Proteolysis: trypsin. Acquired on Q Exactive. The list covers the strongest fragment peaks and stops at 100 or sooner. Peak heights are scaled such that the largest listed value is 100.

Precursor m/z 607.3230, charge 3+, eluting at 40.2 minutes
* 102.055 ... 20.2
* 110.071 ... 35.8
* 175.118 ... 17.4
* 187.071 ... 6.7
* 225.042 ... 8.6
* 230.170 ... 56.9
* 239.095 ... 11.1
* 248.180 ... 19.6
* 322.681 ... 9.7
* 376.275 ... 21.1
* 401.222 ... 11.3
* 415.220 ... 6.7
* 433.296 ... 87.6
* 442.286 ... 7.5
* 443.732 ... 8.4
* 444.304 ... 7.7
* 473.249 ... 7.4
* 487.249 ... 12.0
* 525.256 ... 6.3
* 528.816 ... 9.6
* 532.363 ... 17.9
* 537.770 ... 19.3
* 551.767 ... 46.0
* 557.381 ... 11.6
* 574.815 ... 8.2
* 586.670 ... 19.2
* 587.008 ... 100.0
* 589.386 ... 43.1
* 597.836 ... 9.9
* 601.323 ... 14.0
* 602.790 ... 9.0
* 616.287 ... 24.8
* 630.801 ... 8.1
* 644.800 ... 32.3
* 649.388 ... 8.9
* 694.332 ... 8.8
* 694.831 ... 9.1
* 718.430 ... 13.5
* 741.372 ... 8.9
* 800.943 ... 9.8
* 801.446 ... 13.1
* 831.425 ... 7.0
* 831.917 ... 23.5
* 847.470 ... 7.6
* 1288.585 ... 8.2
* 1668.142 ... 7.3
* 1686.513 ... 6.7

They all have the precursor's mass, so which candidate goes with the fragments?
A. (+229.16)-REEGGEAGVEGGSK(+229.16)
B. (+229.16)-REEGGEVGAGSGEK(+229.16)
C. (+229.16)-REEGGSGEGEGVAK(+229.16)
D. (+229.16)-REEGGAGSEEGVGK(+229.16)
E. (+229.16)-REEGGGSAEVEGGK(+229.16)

Answer: D
Matched b and y ions per candidate: 2 for A, 2 for B, 2 for C, 15 for D and 8 for E.

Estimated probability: 0.99
Fragment matches:
y1: 376.275
y2: 433.296
y3: 532.363
y4: 589.386
y5: 718.430
y6: 847.470
b3++: 322.681
b6++: 415.220
b7++: 443.732
b8++: 487.249
b9++: 551.767
b10++: 616.287
b11: 1288.585
b11++: 644.800
b12++: 694.332
b5-NH3: 741.372
p-H2O+++: 601.323
int. EG: 187.071
Imm-E: 102.055
whole tag: 230.170
b12++ iso1: 694.831